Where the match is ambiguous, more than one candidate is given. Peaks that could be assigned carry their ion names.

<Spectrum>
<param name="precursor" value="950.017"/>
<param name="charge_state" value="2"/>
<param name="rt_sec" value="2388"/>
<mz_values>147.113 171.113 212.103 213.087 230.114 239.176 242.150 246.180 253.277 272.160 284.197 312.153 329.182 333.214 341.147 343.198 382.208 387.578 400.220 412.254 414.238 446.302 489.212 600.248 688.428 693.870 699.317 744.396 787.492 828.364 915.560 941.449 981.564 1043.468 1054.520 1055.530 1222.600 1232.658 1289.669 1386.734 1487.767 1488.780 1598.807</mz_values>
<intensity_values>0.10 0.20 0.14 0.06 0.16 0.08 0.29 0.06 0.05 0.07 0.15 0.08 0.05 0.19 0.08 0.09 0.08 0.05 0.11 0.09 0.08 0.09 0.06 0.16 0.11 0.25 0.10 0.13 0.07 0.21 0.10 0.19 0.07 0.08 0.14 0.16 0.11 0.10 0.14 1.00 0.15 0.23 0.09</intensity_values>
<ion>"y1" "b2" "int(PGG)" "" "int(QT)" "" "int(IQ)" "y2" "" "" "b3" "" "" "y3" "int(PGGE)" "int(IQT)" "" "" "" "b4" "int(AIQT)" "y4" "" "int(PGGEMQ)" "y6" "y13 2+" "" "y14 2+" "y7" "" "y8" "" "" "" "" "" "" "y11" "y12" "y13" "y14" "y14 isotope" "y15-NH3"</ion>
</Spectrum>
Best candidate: VAIQTPGGEMQVEIISVK, 99%
PTMs: none
Chemical formula: C83H143N21O27S
Calculated mass: 1898.0183 Da
Explained intensity: 71%
Bond coverage: 13 of 17
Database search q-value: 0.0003
Measured neutral mass: 1898.019 Da
Residues the ladder does not order: V1-A2, G8-M10, E13-I14

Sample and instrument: Digestion enzyme: trypsin. Acquisition: HCD on Q Exactive HF.